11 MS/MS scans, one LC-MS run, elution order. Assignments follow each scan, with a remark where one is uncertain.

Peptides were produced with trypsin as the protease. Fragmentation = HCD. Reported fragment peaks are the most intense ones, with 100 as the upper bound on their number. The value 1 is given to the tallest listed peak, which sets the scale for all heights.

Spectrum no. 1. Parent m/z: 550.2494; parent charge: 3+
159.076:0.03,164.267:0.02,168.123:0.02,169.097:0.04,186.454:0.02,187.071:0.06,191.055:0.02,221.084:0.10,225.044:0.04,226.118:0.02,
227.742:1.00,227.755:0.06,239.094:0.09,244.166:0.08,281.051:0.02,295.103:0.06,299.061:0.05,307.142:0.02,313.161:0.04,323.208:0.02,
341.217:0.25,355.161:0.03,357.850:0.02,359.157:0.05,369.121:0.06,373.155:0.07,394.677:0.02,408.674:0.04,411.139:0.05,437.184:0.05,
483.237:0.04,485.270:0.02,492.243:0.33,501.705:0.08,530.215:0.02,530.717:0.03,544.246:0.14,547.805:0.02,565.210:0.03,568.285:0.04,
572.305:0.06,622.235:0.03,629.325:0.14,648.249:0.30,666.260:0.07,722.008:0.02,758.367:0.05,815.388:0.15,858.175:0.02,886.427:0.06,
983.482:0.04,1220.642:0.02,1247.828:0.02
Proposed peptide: SRS(+79.97)PGTPAGEGSGSPPK
Probability: 75%
Other possibilities: S(+79.97)RSPGTPAGEGSGSPPK (20%)
The fragments leave the site open.
Peak identities (best match): 159.076 = internal GT, 169.097 = internal PA, 187.071 = internal GE, 226.118 = internal PAG, 244.166 = y2, 313.161 = b3-H3PO4, 323.208 = y3-H2O, 341.217 = y3, 355.161 = internal PAGE, 373.155 = b7-H2O++, 408.674 = b8-H2O++, 411.139 = b3, 437.184 = b9-H2O++, 483.237 = y11-H2O++, 485.270 = y5, 492.243 = y11++, 501.705 = b10-H2O++, 530.215 = b11-H2O++, 530.717 = b11-H2O++ iso1, 544.246 = precursor-H2O+++, 565.210 = b5, 568.285 = b6-H3PO4, 572.305 = y6, 629.325 = y7, 648.249 = b6-H2O, 666.260 = b6, 758.367 = y8, 815.388 = y9, 886.427 = y10, 983.482 = y11

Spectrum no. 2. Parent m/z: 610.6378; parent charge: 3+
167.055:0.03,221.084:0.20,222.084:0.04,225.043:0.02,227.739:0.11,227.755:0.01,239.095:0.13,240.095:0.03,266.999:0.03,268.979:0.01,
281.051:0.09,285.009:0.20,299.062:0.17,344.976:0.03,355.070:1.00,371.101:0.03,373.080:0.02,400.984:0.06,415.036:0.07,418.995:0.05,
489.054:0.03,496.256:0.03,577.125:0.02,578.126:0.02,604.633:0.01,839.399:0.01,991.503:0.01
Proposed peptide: HQSVAATGSPSSTQSAVSK
Probability: 55%
Other possibilities: something unlisted (45%)
Peak identities: 496.256 = y10++, 604.633 = precursor-H2O+++, 839.399 = b9, 991.503 = y10

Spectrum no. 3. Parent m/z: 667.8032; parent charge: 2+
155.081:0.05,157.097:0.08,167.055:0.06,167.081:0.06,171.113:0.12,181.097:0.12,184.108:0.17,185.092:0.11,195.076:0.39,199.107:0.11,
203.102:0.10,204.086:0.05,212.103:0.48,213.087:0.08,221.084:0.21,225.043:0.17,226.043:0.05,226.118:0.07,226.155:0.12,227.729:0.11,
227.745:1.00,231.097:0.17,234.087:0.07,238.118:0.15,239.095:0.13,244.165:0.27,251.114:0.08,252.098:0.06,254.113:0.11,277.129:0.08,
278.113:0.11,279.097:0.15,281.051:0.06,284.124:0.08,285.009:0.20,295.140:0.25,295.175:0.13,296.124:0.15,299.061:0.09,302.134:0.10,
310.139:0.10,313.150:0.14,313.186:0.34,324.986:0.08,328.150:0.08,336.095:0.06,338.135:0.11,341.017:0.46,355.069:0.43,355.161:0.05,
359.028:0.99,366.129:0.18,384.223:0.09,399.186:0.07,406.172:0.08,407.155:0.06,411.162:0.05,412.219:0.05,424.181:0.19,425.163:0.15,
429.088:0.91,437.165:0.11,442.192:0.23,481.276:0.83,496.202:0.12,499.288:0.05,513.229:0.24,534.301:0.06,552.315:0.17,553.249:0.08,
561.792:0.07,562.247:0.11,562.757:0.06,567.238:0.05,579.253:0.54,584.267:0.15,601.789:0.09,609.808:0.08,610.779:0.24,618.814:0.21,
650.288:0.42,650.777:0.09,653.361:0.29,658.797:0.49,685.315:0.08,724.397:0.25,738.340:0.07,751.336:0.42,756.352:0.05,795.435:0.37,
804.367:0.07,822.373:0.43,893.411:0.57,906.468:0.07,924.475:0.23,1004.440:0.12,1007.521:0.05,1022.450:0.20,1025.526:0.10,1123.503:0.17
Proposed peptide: NPTEAATAPAS(+79.97)PK
Probability: 99%
Chemical formula: C53H88N15O23P | Monoisotopic mass: 1333.5915 Da | Explained intensity: 60%
Peak identities: 171.113 = internal PT-CO, 181.097 = internal PT-H2O, 184.108 = a2, 195.076 = b2-NH3, 199.107 = internal PT, 203.102 = internal TE-CO, 212.103 = b2, 213.087 = internal TE-H2O, 226.155 = y2-H2O, 231.097 = internal TE, 244.165 = y2, 284.124 = internal TEA-H2O, 295.140 = b3-H2O, 296.124 = b3-NH3, 302.134 = internal TEA, 310.139 = internal PTE-H2O, 313.150 = b3, 313.186 = y3-H3PO4, 328.150 = internal PTE, 336.095 = internal PAS(+79.97), 384.223 = y4-H3PO4, 399.186 = internal PTEA, 411.162 = y3, 424.181 = b4-H2O, 425.163 = b4-NH3, 442.192 = b4, 481.276 = y5-H3PO4, 496.202 = b5-NH3, 513.229 = b5, 552.315 = y6-H3PO4, 553.249 = y11-H2O++, 561.792 = y12-H3PO4++, 567.238 = b6-NH3, 579.253 = y5, 584.267 = b6, 610.779 = y12++, 618.814 = precursor-H3PO4++, 650.288 = y6, 653.361 = y7-H3PO4, 658.797 = precursor-H2O++, 685.315 = b7, 724.397 = y8-H3PO4, 738.340 = b8-H2O, 751.336 = y7, 756.352 = b8, 795.435 = y9-H3PO4, 804.367 = y8-H2O, 822.373 = y8, 893.411 = y9, 924.475 = y10-H3PO4, 1004.440 = y10-H2O, 1022.450 = y10, 1025.526 = y11-H3PO4, 1123.503 = y11

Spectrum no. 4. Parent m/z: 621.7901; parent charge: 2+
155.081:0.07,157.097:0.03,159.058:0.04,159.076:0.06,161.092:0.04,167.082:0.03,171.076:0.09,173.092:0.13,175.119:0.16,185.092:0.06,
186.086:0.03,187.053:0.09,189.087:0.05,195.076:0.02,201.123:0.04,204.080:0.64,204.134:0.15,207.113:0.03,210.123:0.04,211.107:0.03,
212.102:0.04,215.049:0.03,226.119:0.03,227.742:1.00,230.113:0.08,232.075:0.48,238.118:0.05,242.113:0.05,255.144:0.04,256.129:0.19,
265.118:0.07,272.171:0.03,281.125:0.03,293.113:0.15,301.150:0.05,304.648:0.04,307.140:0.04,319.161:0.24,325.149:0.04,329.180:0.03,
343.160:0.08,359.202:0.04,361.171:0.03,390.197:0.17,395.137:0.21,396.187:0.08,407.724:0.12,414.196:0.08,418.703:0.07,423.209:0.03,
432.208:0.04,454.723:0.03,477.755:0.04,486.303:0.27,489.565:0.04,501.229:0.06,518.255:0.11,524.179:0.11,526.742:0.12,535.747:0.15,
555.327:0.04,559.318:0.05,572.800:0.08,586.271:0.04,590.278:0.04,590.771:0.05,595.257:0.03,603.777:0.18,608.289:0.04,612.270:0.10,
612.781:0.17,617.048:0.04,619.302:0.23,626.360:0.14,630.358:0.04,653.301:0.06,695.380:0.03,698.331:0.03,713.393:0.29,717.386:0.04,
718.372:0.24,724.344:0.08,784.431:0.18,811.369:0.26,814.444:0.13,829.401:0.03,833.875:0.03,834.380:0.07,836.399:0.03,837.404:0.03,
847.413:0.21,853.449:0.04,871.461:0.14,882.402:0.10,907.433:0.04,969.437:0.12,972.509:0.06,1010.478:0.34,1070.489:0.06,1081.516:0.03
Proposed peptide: ATTSASAS(+79.97)PTLR
Probability: 99%
Chemical formula: C47H84N15O22P | Monoisotopic mass: 1241.5653 Da | Explained intensity: 33%
Peak identities: 155.081 = b2-H2O, 173.092 = b2, 175.119 = y1, 212.102 = internal ASA-H2O, 230.113 = internal ASA, 256.129 = b3-H2O, 343.160 = b4-H2O, 361.171 = b4, 414.196 = b5-H2O, 432.208 = b5, 486.303 = y4, 501.229 = b6-H2O, 526.742 = y10-H2O++, 535.747 = y10++, 555.327 = y5-H3PO4, 572.800 = precursor-H3PO4++, 586.271 = y11++, 590.278 = b7, 612.781 = precursor-H2O++, 626.360 = y6-H3PO4, 653.301 = y5, 713.393 = y7-H3PO4, 724.344 = y6, 784.431 = y8-H3PO4, 811.369 = y7, 871.461 = y9-H3PO4, 882.402 = y8, 969.437 = y9, 972.509 = y10-H3PO4, 1070.489 = y10

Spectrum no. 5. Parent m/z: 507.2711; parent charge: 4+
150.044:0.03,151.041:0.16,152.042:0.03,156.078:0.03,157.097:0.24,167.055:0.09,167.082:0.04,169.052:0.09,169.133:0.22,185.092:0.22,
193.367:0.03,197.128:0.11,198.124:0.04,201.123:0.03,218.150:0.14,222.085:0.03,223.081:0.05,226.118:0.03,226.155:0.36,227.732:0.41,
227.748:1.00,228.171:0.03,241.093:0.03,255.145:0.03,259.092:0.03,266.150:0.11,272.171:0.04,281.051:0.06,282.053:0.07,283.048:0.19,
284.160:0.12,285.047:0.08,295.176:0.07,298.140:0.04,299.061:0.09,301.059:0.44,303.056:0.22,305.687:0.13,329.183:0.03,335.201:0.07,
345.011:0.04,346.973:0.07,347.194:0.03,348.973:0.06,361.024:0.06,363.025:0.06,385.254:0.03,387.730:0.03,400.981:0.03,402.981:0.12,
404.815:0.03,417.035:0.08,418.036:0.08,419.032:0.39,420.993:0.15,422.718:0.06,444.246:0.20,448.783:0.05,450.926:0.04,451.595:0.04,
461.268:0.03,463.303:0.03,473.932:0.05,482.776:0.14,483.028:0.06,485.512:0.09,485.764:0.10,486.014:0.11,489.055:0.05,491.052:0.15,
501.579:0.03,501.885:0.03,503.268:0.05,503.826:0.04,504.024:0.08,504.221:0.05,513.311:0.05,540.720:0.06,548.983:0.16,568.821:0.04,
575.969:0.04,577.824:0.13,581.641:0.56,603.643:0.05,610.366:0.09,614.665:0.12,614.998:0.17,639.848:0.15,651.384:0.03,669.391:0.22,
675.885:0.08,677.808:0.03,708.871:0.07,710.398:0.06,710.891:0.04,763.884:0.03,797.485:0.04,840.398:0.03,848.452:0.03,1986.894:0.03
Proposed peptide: SPVPKS(+79.97)PVEEVKPKPEAK
Probability: 98%
Chemical formula: C88H149N22O30P | Monoisotopic mass: 2025.0548 Da | Explained intensity: 33%
Peak identities: 157.097 = a2, 167.082 = b2-H2O, 185.092 = b2, 201.123 = y2-NH3, 218.150 = y2, 266.150 = b3-H2O, 284.160 = b3, 298.140 = internal PEA, 329.183 = y3-H2O, 335.201 = y6++, 347.194 = y3, 387.730 = b8-H3PO4++, 444.246 = y4, 448.783 = y8++, 450.926 = y12+++, 482.776 = precursor-H3PO4++++, 483.028 = precursor-H3PO4++++ iso1, 485.512 = y17++++, 485.764 = y17++++ iso1, 486.014 = y17++++ iso2, 568.821 = y10-H2O++, 577.824 = y10++, 581.641 = y15+++, 603.643 = b16+++, 614.665 = y16+++, 614.998 = y16+++ iso1, 651.384 = y6-H2O, 669.391 = y6, 675.885 = y12++, 710.398 = y13-H3PO4++, 797.485 = y7

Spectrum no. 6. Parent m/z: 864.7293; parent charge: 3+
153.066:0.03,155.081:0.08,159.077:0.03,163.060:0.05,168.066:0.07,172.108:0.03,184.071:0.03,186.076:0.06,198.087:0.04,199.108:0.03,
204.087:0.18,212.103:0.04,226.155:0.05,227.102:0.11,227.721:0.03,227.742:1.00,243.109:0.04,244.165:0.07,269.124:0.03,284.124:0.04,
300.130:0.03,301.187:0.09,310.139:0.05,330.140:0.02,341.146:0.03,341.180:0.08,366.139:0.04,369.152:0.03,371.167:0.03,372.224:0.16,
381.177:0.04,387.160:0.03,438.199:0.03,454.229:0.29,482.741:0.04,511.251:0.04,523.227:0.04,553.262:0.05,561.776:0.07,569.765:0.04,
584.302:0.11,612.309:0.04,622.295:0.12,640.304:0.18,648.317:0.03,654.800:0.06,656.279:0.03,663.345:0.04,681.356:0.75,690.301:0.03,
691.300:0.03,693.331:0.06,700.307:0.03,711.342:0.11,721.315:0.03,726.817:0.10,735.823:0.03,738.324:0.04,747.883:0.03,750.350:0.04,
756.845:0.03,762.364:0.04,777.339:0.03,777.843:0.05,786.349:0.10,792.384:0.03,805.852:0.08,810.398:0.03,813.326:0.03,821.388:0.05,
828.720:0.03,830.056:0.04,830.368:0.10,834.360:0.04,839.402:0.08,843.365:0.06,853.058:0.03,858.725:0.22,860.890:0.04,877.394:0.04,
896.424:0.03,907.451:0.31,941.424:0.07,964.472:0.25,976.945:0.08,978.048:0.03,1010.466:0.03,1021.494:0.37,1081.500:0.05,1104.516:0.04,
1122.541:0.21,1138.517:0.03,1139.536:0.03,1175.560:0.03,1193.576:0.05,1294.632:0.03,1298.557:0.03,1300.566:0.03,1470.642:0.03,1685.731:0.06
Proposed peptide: AGGGSGPGVAGAGNAGC(+57.02)TATGGPEPPDAGPK
Probability: 99%
Chemical formula: C105H166N34O41S | Monoisotopic mass: 2591.1670 Da | Explained intensity: 64%
Peak identities: 155.081 = internal GP, 159.077 = internal TG, 199.108 = internal PE-CO, 212.103 = internal GPG, 226.155 = y2-H2O, 227.102 = internal PE, 243.109 = b4, 244.165 = y2, 284.124 = internal GPE, 300.130 = internal GAGN, 301.187 = y3, 310.139 = internal PPD, 330.140 = b5, 341.146 = internal GGPE, 341.180 = y7++, 369.152 = b6-H2O, 372.224 = y4, 381.177 = internal GPEP, 387.160 = b6, 438.199 = internal PPDAG, 454.229 = y9++, 482.741 = y10++, 511.251 = y11++, 523.227 = b8-H2O, 553.262 = y12-NH3++, 561.776 = y12++, 584.302 = y6, 612.309 = a9, 622.295 = b9-H2O, 640.304 = b9, 663.345 = y7-H2O, 681.356 = y7, 693.331 = b10-H2O, 711.342 = b10, 750.350 = b11-H2O, 792.384 = y8-H2O, 810.398 = y8, 821.388 = b12-H2O, 839.402 = b12, 858.725 = precursor-H2O+++, 877.394 = y19++, 896.424 = b13, 907.451 = y9, 941.424 = y21++, 964.472 = y10, 976.945 = y22++, 1010.466 = b14, 1021.494 = y11, 1081.500 = b15, 1122.541 = y12, 1138.517 = b16, 1193.576 = y13, 1294.632 = y14, 1298.557 = b17, 1470.642 = b19, 1685.731 = b22

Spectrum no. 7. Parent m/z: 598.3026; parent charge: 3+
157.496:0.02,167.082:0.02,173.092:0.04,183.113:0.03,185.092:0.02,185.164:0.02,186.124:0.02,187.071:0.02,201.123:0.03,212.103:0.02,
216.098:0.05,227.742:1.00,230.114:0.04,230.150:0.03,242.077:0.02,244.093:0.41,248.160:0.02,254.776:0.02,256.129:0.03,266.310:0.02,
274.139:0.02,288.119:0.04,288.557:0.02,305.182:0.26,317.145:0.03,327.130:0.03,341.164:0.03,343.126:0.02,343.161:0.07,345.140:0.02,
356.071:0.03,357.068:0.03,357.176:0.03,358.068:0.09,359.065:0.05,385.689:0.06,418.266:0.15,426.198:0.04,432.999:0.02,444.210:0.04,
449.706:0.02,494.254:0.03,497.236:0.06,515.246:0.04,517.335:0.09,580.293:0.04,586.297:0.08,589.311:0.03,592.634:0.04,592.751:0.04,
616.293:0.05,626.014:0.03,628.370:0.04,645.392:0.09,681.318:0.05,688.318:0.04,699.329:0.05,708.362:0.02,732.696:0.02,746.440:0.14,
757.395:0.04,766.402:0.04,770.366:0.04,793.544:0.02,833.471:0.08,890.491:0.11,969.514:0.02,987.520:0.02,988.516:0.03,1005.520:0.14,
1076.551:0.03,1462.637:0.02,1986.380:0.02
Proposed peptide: N(+0.98)QVTATTADGSTQVIGTK
Probability: 95%
Chemical formula: C73H125N21O31 | Monoisotopic mass: 1791.8850 Da | Explained intensity: 52%
Peak identities: 173.092 = internal TA, 187.071 = internal AD, 201.123 = y4-NH3++, 212.103 = internal TQ-H2O, 216.098 = a2, 230.114 = internal TQ, 230.150 = y2-H2O, 244.093 = b2, 248.160 = y2, 256.129 = internal TAT-H2O, 274.139 = internal TAT, 288.119 = internal TAD, 305.182 = y3, 317.145 = internal STQ, 343.161 = b3, 345.140 = internal TADG, 418.266 = y4, 426.198 = b4-H2O, 444.210 = b4, 494.254 = y10-H2O++, 497.236 = b5-H2O, 515.246 = b5, 517.335 = y5, 589.311 = y12++, 616.293 = b6, 628.370 = y6-NH3, 645.392 = y6, 699.329 = b7-H2O, 746.440 = y7, 766.402 = y16-H2O++, 770.366 = b8-H2O, 833.471 = y8, 890.491 = y9, 1005.520 = y10, 1076.551 = y11

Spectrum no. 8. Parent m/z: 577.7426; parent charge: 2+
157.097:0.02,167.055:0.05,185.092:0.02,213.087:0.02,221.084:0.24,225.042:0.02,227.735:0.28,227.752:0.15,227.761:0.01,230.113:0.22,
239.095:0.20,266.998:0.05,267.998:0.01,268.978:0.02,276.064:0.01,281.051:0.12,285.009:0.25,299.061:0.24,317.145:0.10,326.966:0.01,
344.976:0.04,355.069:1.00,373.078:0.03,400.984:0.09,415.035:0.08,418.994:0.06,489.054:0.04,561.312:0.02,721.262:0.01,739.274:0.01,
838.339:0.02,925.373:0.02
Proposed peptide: STGC(+57.02)DFAVSPN
Probability: 80%
Other possibilities: something unlisted (20%)
Peak identities: 213.087 = y2-NH3, 230.113 = y2, 317.145 = y3, 721.262 = b7-H2O, 739.274 = b7, 838.339 = b8, 925.373 = b9

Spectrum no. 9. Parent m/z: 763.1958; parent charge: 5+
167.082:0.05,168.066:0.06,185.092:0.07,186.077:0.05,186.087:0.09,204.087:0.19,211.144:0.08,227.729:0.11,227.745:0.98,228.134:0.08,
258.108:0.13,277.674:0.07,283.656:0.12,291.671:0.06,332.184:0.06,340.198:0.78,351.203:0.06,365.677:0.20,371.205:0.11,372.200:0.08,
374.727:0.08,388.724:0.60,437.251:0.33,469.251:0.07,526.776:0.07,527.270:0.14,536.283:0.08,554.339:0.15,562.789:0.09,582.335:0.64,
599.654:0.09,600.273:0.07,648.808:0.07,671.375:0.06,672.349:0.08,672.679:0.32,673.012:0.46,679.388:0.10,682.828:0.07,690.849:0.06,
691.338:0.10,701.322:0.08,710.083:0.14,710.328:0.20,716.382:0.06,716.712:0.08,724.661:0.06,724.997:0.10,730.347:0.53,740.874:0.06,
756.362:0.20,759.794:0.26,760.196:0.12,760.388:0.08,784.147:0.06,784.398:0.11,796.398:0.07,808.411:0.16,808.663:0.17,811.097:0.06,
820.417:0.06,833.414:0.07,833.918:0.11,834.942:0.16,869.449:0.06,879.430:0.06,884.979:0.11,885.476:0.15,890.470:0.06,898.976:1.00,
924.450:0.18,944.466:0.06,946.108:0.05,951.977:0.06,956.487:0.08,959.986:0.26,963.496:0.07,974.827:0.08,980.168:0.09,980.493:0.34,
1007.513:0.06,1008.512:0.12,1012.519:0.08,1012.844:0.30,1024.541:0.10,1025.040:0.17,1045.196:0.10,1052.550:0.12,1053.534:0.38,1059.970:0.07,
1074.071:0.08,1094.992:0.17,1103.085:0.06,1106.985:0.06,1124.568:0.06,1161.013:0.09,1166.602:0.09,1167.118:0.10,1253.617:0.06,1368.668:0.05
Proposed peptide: TNRPLPPPPSQRPTEQPPGVGQVQEAPSIGVNN(+0.98)SHK
Probability: 55%
Other possibilities: TNRPLPPPPSQRPTEQPPGVGQVQEAPSIGVN(+0.98)NSHK (40%)
The fragments leave the site open.
Peak identities (best match): 167.082 = internal PS-H2O, 185.092 = internal PS, 186.087 = internal GQ, 211.144 = internal PL, 228.134 = internal QV, 258.108 = internal EQ, 291.671 = b5++, 340.198 = b6++, 351.203 = internal PPGV, 371.205 = y3, 372.200 = b3, 388.724 = b7++, 437.251 = b8++, 469.251 = b4, 527.270 = y10++, 536.283 = internal PPGVGQ, 554.339 = a5, 562.789 = y11++, 582.335 = b5, 599.654 = b16+++, 600.273 = y5, 671.375 = b12++, 672.679 = y20+++, 673.012 = y20+++ iso1, 679.388 = b6, 682.828 = y13-NH3++, 691.338 = y13++, 716.382 = b20+++, 716.712 = b20+++ iso1, 740.874 = y14++, 756.362 = y7, 759.794 = precursor-NH3^5, 796.398 = y15-NH3++, 811.097 = b23+++, 833.414 = y16++, 833.918 = y16++ iso1, 834.942 = b15++, 869.449 = y8, 890.470 = b16-NH3++, 898.976 = b16++, 956.487 = y9, 959.986 = y19++, 980.493 = y28+++, 1008.512 = y20++, 1012.844 = y29+++, 1024.541 = b19++, 1025.040 = b19++ iso1, 1045.196 = y30+++, 1053.534 = y10, 1074.071 = b20++, 1124.568 = y11, 1166.602 = b22++, 1253.617 = y12

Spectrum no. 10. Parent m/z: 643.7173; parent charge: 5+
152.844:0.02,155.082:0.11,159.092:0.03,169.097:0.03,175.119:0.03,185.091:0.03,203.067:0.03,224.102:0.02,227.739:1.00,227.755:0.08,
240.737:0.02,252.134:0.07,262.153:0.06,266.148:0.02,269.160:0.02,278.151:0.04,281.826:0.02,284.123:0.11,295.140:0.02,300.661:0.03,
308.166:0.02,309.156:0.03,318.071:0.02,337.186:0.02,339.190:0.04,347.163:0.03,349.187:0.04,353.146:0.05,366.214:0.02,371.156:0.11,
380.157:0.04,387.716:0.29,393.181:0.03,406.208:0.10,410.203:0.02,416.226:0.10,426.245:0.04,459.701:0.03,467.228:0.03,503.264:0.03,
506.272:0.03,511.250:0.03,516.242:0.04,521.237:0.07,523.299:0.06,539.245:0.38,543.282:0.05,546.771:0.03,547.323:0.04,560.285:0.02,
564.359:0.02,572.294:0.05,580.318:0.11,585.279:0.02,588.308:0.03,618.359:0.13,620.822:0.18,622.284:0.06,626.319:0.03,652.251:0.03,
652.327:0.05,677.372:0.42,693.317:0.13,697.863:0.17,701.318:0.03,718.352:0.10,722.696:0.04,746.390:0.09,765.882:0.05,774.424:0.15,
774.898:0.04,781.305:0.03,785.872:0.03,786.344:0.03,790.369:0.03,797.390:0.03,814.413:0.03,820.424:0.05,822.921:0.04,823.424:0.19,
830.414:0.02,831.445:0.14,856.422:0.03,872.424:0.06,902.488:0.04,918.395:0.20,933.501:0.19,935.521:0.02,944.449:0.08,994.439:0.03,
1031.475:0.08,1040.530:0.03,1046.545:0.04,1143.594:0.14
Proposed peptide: VVT(+79.97)PPAASDIPADSPAPGPPGPPGSAGPPGPPGPR
Probability: 90%
Chemical formula: C140H217N38O47P | Monoisotopic mass: 3213.5496 Da | Explained intensity: 61%
Peak identities: 155.082 = internal PG, 169.097 = internal PA, 175.119 = y1, 185.091 = internal SP, 203.067 = internal SD, 252.134 = internal PGP, 262.153 = y5++, 266.148 = internal PPA, 284.123 = internal PAD, 309.156 = internal GPPG, 337.186 = internal PPAA, 339.190 = y7++, 349.187 = internal PGPP, 371.156 = internal PADS, 380.157 = b3, 387.716 = y8++, 406.208 = internal PGPPG, 410.203 = internal PPGSA, 416.226 = y9++, 426.245 = y4, 467.228 = internal PPGSAG, 503.264 = internal PGPPGP, 506.272 = y5-NH3, 523.299 = y5, 539.245 = internal PPAASD, 547.323 = b6-H3PO4, 572.294 = y13++, 580.318 = y6, 618.359 = b7-H3PO4, 620.822 = y14++, 677.372 = y7, 697.863 = y16++, 746.390 = y17++, 774.424 = y8, 774.898 = y18++, 814.413 = y9-NH3, 820.424 = b9-H3PO4, 823.424 = y19++, 831.445 = y9, 902.488 = y10, 918.395 = b9, 933.501 = b10-H3PO4, 1031.475 = b10, 1046.545 = y12, 1143.594 = y13

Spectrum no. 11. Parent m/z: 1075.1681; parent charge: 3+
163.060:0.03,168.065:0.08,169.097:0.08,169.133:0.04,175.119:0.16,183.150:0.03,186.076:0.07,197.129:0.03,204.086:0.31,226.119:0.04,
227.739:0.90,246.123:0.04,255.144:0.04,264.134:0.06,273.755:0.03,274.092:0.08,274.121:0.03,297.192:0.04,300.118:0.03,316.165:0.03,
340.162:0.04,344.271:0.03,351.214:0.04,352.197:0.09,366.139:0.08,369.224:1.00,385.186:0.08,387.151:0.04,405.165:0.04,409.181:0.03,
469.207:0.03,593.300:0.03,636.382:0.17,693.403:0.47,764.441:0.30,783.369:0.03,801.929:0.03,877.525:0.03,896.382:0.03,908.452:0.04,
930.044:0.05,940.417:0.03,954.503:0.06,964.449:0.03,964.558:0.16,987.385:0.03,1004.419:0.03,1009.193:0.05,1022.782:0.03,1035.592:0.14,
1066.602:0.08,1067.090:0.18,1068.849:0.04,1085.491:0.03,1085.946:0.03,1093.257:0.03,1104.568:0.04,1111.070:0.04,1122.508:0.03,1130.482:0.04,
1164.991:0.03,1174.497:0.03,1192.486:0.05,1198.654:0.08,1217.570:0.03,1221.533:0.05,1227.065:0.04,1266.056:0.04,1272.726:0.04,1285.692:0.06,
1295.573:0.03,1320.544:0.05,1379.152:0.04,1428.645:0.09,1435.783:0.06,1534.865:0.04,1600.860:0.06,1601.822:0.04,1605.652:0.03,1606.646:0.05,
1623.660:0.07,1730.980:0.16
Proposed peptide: ETSSPAS(+79.97)PQNLQSDTPAFSYASLAGPAVPPR
Probability: 70%
Other possibilities: ETSS(+79.97)PASPQNLQSDTPAFSYASLAGPAVPPR (10%); something unlisted (20%)
The fragments leave the site open.
Peak identities (best match): 169.097 = internal PA, 169.133 = internal VP-CO, 175.119 = y1, 197.129 = internal VP, 226.119 = internal PQ, 255.144 = y2-NH3, 300.118 = b3-H2O, 316.165 = internal PAF, 340.162 = internal PQN, 351.214 = y3-H2O, 352.197 = y3-NH3, 369.224 = y3, 387.151 = b4-H2O, 405.165 = b4, 469.207 = internal AFSY, 636.382 = y6, 693.403 = y7, 764.441 = y8, 877.525 = y9, 964.558 = y10, 1035.592 = y11, 1192.486 = b11, 1198.654 = y12, 1285.692 = y13, 1320.544 = b12, 1600.860 = y16, 1605.652 = b15-H2O, 1606.646 = b15-H2O iso1, 1623.660 = b15